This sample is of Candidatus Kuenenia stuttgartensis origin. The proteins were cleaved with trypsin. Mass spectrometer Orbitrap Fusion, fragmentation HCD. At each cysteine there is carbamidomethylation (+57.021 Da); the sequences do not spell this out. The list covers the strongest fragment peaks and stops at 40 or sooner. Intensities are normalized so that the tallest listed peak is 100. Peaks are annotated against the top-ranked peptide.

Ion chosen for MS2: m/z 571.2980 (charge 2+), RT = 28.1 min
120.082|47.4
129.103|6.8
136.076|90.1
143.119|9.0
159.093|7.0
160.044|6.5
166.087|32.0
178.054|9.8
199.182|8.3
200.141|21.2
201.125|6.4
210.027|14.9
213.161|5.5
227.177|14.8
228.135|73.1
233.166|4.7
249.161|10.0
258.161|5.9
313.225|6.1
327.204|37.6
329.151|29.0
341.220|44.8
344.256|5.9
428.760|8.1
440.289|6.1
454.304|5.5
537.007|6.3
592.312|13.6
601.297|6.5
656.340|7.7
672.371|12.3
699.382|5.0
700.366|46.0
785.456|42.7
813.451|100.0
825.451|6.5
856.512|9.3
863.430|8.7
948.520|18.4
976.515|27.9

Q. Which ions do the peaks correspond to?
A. 166.09 -> y(1) +F | 329.15 -> y(2) +Y | 601.30 -> b(5) | 700.37 -> b(6) +V | 813.45 -> b(7) +L | 976.52 -> b(8) +Y | 201.13 -> a(2) | 672.37 -> a(6) | 785.46 -> a(7) | 948.52 -> a(8) | 213.16 -> int VL | 120.08 -> imm. F | 136.08 -> imm. Y

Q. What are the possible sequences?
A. LDRDTVLYF (prob. 98%)

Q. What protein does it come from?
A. Antitoxin (KsCSTR_10900, Q1PYL3, Kuenenia stuttgartiensis), residues 29 to 37 (shared; other genes: 1).

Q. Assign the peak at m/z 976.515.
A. The ion b(8) accounts for m/z 976.515: the first 8 residues (LDRDTVLY), charge 1+.